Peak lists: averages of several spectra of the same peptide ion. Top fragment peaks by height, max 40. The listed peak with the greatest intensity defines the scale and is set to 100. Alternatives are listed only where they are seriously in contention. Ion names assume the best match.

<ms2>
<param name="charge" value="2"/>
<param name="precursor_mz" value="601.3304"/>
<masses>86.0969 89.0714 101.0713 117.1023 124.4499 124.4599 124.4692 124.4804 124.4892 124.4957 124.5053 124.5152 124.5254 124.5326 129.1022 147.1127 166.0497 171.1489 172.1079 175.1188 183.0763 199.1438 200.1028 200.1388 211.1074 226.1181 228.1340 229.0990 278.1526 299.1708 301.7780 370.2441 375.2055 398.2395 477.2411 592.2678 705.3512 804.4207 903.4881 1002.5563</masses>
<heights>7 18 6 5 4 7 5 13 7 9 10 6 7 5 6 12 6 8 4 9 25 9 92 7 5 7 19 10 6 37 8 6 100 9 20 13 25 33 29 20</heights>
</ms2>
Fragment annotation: 86.0969 Imm-L/I; 101.0713 Imm-Q; 171.1489 internal VV-28; 172.1079 a2; 175.1188 y1; 183.0763 b2-17; 199.1438 internal VV; 200.1028 b2; 200.1388 internal QV-28; 228.1340 internal QV; 299.1708 b3; 370.2441 a4; 398.2395 b4; 477.2411 y4; 592.2678 y5; 705.3512 y6; 804.4207 y7; 903.4881 y8; 1002.5563 y9
Proposed peptides:
- AQVVVLDSNTR	almost certain
Chemical formula: C50H88N16O18
Theoretical neutral mass: 1200.6463 Da
Protein: Macrolide export ATP-binding/permease protein MacB (macB, P75831)
Protein positions: 399-409
Stretches of unproven order: A1-Q2, S8-T10

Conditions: Species: Escherichia coli. Fragmentation mode: HCD.